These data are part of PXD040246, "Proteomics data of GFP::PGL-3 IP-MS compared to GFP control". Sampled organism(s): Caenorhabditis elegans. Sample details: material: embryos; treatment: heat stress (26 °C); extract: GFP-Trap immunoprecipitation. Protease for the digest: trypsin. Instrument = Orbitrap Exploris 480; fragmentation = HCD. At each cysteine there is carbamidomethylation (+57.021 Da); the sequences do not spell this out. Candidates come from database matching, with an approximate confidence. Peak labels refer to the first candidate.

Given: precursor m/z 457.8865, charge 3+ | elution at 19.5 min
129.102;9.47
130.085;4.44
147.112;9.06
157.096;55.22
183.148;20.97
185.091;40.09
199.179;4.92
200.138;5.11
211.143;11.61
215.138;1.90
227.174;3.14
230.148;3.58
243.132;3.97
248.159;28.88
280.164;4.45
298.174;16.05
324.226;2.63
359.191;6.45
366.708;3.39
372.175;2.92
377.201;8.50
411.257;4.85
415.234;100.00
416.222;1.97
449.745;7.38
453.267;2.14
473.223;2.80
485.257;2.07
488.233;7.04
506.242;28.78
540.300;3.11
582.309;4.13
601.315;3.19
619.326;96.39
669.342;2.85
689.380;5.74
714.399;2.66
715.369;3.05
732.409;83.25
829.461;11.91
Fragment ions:
y1-H2O	129.102
y1-NH3	130.085
y1	147.112
Candidates, best first:
#1 M(+15.99)SEIENTFKEK (60%)